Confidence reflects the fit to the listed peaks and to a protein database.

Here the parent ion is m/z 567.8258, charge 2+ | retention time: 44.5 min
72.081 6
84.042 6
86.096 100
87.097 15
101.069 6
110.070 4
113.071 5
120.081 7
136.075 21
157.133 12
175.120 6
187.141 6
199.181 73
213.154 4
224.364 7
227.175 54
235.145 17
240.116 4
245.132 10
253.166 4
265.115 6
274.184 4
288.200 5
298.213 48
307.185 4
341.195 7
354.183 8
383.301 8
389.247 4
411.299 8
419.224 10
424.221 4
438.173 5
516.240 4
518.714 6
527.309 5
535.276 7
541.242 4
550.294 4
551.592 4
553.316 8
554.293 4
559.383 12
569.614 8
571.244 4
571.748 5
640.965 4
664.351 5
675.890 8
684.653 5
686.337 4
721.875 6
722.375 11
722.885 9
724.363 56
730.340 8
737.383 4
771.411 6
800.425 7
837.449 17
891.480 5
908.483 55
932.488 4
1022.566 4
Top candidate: LLAIGDYTLR
Estimated confidence: confident
Next best: nothing close
Monoisotopic mass: 1133.6445 Da | Bonds covered: 6 of 9 | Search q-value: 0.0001
Peak labels:
- 175.12: y1
- 288.20: y2
- 389.25: y3
- 724.36: y6
- 837.45: y7
- 419.22: y7++
- 908.48: y8
- 227.18: b2
- 298.21: b3
- 411.30: b4
- 199.18: a2
- 383.30: a4
- 86.10: immonium L/I
- 136.08: immonium Y

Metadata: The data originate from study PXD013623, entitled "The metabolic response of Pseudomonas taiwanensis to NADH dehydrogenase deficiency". The biological source of the sample is Pseudomonas taiwanensis. Sample details: strain: VLB120; material: cells. The protease used was trypsin. Mass spectrometer used: 6550 iFunnel Q-TOF LC/MS.